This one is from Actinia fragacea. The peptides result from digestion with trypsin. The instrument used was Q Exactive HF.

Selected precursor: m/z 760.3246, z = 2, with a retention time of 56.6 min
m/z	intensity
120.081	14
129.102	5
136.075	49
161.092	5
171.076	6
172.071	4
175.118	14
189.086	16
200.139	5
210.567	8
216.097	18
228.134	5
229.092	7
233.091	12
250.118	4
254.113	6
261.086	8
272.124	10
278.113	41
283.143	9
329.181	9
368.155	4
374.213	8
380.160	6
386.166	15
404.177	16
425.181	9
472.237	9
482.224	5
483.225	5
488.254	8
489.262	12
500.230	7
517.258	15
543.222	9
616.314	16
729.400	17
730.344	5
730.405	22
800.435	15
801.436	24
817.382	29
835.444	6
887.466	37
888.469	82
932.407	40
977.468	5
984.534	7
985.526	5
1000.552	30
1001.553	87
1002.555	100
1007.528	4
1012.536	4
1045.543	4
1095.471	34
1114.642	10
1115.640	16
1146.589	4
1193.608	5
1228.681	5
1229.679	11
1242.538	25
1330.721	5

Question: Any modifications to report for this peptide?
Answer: None.

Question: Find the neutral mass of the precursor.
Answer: That works out to 1518.635 Da: (m/z − 1.00728) × 2.

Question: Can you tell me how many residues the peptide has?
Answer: It has 12 residues.

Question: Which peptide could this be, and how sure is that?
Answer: YNFYDSSSAFYR 0.99

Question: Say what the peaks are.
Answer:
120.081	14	F immonium
129.102	5	?
136.075	49	Y immonium
161.092	5	?
171.076	6	?
172.071	4	?
175.118	14	y1
189.086	16	?
200.139	5	?
210.567	8	?
216.097	18	?
228.134	5	?
229.092	7	?
233.091	12	?
250.118	4	a2
254.113	6	?
261.086	8	b2-17
272.124	10	?
278.113	41	b2
283.143	9	?
329.181	9	?
368.155	4	?
374.213	8	?
380.160	6	?
386.166	15	?
404.177	16	?
425.181	9	b3
472.237	9	?
482.224	5	?
483.225	5	?
488.254	8	?
489.262	12	?
500.230	7	?
517.258	15	?
543.222	9	?
616.314	16	?
729.400	17	?
730.344	5	y6
730.405	22	?
800.435	15	?
801.436	24	?
817.382	29	y7
835.444	6	?
887.466	37	?
888.469	82	?
932.407	40	y8
977.468	5	?
984.534	7	?
985.526	5	?
1000.552	30	?
1001.553	87	?
1002.555	100	?
1007.528	4	?
1012.536	4	?
1045.543	4	?
1095.471	34	y9
1114.642	10	?
1115.640	16	?
1146.589	4	?
1193.608	5	?
1228.681	5	?
1229.679	11	?
1242.538	25	y10
1330.721	5	?